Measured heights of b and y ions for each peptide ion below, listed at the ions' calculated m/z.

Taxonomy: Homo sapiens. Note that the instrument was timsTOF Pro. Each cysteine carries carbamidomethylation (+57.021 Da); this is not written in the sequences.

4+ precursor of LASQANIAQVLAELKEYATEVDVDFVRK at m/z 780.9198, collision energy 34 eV
185.128|436 b2;
272.160|564 b3;
382.227|359 y6++;
400.219|731 b4;
402.282|641 y3;
439.740|782 y7++;
471.256|795 b5;
489.274|590 y8++;
549.351|795 y4;
553.796|128 y9++;
585.299|282 b6;
604.320|923 y10++;
664.378|1000 y5;
698.383|295 b7;
763.446|154 y6;
785.891|321 y13++;
849.938|744 y14++;
878.473|897 y7;
897.479|885 b9;
906.481|359 y15++;
922.002|244 b17++;
957.520|359 b18++;
971.002|628 y16++;
977.541|461 y8;
996.547|269 b10;
1006.520|795 y17++;
1008.044|308 b19++;
1063.062|808 y18++;
1072.565|654 b20++;
1106.584|487 y9;
1109.631|423 b11;
1112.597|551 y19++;
1176.626|461 y20++;
1179.613|128 b22++;
1207.632|590 y10;
1212.145|910 y21++;
1286.661|846 b24++;
1325.708|359 y23++

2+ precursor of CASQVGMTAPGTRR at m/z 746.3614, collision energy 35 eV
232.075|810 b2;
331.220|714 y2;
447.166|857 b4;
546.234|413 b5;
586.342|1000 y5;
603.255|159 b6;
946.489|492 y9;
1317.604|333 b13

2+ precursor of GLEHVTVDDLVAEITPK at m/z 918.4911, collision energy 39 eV
345.213|414 y3;
437.214|1000 b4;
458.297|171 y4;
536.283|643 b5;
587.340|957 y5;
736.399|586 b7;
851.426|614 b8;
985.556|129 y9;
1100.583|428 y10;
1199.652|343 y11;
1249.642|657 b12;
1300.699|329 y12;
1378.685|757 b13;
1399.768|314 y13;
1491.769|357 b14;
1592.817|157 b15

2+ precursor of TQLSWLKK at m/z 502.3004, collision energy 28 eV
230.114|732 b2;
275.208|317 y2;
343.198|792 b3;
388.292|646 y3;
574.371|329 y4;
661.403|281 y5;
774.487|1000 y6

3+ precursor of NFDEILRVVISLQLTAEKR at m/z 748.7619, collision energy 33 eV
262.119|990 b2;
303.214|700 y2;
377.146|510 b3;
444.732|680 b7++;
479.788|110 y8++;
494.267|1000 b8++;
503.294|380 y4;
506.188|110 b4;
523.304|940 y9++;
543.801|430 b9++;
579.846|520 y10++;
604.341|510 y5;
619.272|330 b5;
643.859|410 b11++;
717.425|440 y6;
756.965|110 y13++;
764.430|820 b13++;
813.507|260 y14++;
820.972|450 b14++;
845.484|730 y7;
870.049|900 y15++;
871.496|490 b15++;
958.568|220 y8;
992.083|640 y17++;
1045.600|380 y9;
1086.594|230 b9;
1158.684|630 y10;
1199.678|200 b10;
1286.710|440 b11;
1399.794|200 b12

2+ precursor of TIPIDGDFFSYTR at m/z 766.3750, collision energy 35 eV
215.139|802 b2;
276.167|247 y2;
425.276|136 b4;
439.230|494 y3;
526.262|580 y4;
673.330|1000 y5;
820.399|778 y6;
935.426|309 y7;
992.447|494 y8;
1107.474|864 y9;
1220.558|346 y10;
1317.611|407 y11;
1430.695|383 y12

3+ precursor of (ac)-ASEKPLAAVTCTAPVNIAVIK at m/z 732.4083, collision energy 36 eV
405.721|341 b8++;
455.256|1000 b9++;
505.779|968 b10++;
657.429|71 y6;
739.398|151 b7;
810.436|341 b8;
853.551|190 y8;
909.504|524 b9;
924.588|317 y9;
1010.552|286 b10;
1025.635|373 y10;
1185.666|71 y11;
1286.714|198 y12

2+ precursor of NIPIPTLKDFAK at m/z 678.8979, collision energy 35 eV
228.134|634 b2;
325.187|281 b3;
365.218|463 y3;
480.245|805 y4;
608.340|232 y5;
721.424|378 y6;
822.472|744 y7;
919.525|817 y8;
1032.609|939 y9;
1129.662|1000 y10;
1139.646|488 b10